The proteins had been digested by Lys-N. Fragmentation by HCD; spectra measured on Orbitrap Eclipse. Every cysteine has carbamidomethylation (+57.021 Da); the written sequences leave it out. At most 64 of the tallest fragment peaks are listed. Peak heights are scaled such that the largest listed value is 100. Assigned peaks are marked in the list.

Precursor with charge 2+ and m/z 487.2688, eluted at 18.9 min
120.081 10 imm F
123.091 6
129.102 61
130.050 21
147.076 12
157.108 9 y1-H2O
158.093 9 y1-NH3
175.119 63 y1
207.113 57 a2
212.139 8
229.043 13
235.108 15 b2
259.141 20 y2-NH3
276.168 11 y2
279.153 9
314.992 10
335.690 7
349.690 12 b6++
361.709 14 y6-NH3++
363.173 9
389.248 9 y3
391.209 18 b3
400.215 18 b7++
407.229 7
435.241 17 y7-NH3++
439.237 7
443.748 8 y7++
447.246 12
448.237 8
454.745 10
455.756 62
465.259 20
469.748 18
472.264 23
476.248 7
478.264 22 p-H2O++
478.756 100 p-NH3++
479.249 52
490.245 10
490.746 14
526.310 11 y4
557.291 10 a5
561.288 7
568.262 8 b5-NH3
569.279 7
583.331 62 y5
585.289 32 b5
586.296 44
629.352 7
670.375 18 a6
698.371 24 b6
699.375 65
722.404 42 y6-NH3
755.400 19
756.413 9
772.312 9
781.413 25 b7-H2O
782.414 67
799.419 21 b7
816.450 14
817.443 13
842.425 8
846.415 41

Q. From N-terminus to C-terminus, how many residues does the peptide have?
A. A total of 8 residues.

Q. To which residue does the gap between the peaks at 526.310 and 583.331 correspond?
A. Observed 57.021, residue mass 57.021, matched to glycine (G).

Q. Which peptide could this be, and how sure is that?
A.
1. SFRGHITR (99%)

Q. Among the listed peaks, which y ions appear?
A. y1, y2, y3, y4, y5 and y7.

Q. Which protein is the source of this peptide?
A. Neuromodulin (GAP43, P17677), residues 41 to 48.

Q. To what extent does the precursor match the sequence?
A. Expected m/z 487.2700; deviation -2.4 ppm.